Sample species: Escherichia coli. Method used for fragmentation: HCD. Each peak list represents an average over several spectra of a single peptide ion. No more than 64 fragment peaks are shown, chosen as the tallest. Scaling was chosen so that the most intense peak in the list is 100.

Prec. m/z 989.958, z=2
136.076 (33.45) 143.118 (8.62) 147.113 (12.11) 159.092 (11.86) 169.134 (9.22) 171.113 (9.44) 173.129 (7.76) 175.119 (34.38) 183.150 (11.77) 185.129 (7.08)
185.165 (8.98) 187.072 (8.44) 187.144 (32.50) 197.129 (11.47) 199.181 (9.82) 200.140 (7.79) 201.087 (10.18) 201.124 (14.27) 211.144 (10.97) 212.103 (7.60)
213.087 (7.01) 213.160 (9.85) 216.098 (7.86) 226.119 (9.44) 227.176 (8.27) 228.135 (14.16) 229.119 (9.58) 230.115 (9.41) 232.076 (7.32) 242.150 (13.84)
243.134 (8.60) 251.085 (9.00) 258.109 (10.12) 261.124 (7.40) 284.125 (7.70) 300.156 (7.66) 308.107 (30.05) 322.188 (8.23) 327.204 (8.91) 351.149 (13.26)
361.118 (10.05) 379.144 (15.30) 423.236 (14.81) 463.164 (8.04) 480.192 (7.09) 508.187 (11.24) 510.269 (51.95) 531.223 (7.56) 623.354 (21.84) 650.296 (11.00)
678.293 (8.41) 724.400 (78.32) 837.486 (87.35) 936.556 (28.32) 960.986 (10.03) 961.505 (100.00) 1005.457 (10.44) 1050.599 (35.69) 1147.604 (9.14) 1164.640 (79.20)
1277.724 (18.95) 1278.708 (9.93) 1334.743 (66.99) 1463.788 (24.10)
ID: FC[+57.0215]GAE[+79.9663]GLNNVITLSTFR
How sure: 0.99
Mods: carbamidomethylation on C2 and phosphorylation on E5; Theoretical neutral mass: 1977.9020 Da; Explained intensity: 55%; Species: Escherichia coli; Residues the ladder does not order: F1-C2, G3-E5
Fragment assignments: 143.118 [int(GL-CO)], 171.113 [int(GL)], 173.129 [int(LS-CO)], 175.119 [y1+], 185.165 [int(VI-CO)], 200.140 [int(LN-CO)], 201.124 [int(LS)], 213.160 [int(VI)], 228.135 [int(LN)], 308.107 [b2+], 322.188 [y2+], 327.204 [int(NVI)], 423.236 [y3+], 510.269 [y4+], 623.354 [y5+], 724.400 [y6+], 837.486 [y7+], 936.556 [y8+], 1050.599 [y9+], 1147.604 [y10-NH3+], 1164.640 [y10+], 1277.724 [y11+], 1278.708 [y11+ 13C], 1334.743 [y12+]